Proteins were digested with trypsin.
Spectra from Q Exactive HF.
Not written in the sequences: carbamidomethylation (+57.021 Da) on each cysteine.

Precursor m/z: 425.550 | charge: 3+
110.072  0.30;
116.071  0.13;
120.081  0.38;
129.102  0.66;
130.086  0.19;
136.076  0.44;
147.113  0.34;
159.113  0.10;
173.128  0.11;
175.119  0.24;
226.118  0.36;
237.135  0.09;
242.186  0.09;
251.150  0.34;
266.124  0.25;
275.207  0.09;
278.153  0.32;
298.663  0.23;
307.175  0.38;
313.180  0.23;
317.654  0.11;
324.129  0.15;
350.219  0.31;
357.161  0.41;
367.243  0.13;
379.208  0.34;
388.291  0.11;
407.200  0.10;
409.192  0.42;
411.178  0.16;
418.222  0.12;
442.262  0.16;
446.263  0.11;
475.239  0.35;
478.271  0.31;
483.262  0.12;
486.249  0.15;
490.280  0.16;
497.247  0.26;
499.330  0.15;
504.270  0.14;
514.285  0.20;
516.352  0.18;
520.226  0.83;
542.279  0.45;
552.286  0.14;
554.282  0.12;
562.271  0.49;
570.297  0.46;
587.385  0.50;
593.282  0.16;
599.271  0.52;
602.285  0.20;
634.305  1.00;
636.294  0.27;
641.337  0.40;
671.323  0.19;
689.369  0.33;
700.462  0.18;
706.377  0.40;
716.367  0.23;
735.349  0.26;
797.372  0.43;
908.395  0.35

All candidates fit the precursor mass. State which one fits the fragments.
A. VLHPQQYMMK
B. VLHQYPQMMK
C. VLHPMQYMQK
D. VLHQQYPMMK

B
A count of matched b and y ions gives 4 for A, 9 for B, 3 for C and 6 for D.

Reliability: 0.99
Fragment annotation:
634.305  y5
520.226  y4-NH3
129.102  y1-H2O
136.076  imm Y
797.372  y6
409.192  y3
357.161  internal-PQM
641.337  b5
908.395  y7-NH3
379.208  internal-LHQ
147.113  y1
278.153  y2
478.271  b4
350.219  b3
110.072  imm H
130.086  y1-NH3
317.654  y5(2+)